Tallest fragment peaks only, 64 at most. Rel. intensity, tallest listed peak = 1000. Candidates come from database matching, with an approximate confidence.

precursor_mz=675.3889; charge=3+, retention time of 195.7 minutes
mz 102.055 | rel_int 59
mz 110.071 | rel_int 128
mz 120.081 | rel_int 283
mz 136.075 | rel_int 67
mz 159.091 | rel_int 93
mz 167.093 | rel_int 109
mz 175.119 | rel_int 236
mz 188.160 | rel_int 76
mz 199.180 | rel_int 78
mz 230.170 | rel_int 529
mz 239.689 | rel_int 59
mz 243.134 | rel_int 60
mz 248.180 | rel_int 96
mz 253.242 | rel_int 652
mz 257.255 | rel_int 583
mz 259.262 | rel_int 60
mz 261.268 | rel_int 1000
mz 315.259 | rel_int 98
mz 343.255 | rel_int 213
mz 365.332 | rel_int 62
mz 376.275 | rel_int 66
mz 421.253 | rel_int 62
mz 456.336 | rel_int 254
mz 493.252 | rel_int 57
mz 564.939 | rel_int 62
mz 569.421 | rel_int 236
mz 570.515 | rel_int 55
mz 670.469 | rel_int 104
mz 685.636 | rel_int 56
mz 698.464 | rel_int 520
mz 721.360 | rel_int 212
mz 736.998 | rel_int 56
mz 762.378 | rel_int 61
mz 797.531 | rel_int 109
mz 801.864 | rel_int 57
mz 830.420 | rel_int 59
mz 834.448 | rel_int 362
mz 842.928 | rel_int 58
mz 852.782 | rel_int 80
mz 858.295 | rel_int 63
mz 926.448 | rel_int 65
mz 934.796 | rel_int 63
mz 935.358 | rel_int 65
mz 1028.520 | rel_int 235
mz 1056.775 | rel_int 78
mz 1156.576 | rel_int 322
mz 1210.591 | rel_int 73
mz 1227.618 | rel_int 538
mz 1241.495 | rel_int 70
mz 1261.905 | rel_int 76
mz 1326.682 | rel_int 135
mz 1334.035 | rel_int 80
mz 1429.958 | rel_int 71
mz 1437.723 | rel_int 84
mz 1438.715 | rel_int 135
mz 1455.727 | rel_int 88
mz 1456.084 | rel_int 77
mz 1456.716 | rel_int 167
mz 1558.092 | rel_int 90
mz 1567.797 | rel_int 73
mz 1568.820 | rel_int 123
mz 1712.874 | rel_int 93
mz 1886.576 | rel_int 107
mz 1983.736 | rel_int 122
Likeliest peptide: [TMT6plex]-LILEVAQH[Carbamidomethyl]LGENFVR (90%)
PTMs: a TMT 6/10/11-plex tag on the N-terminus and carbamidomethylation on H8
Formula: C89[13C]4H151N24[15N]O25
Monoisotopic mass: 2023.1417 Da
Mass error: +1.5 ppm
Matched intensity: 52%
Bonds covered: 11 of 14
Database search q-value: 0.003
Protein match: ATP synthase subunit beta (MGAL_10B034457, A0A8B6H7T7)
Neutral mass: 2023.145 Da
Residues the ladder does not order: G10-N12, F13-V14
Fragment annotation: [(175.119, "y1"), (421.253, "y3"), (721.360, "y6"), (834.448, "y7"), (1028.520, "y8"), (1156.576, "y9"), (1227.618, "y10"), (1326.682, "y11"), (1455.727, "y12"), (1568.820, "y13"), (343.255, "b1"), (456.336, "b2"), (569.421, "b3"), (698.464, "b4"), (797.531, "b5"), (1210.591, "y10-NH3"), (1437.723, "y12-H2O"), (1438.715, "y12-NH3"), (315.259, "a1"), (670.469, "a4"), (243.134, "internal LE"), (493.252, "internal VAQH[Carbamidomethyl]"), (102.055, "E immonium"), (110.071, "H immonium"), (120.081, "F immonium"), (230.170, "cleaved tag")]

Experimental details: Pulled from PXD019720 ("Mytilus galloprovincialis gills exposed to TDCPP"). The material is from Mytilus galloprovincialis. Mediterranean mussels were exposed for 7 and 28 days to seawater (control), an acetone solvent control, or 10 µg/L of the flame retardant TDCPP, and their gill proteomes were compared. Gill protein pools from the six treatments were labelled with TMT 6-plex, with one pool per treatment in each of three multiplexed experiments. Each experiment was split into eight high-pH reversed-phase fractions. Recorded for this sample: run type: fraction series; material: gills; mixed conditions: control, solvent control (acetone) and TDCPP 10 µg/L at 7 and 28 days; extract: high pH reversed-phase peptide fraction; fraction: fraction 8. Proteins were cut into peptides with trypsin. The instrument in this experiment was LTQ Orbitrap Elite.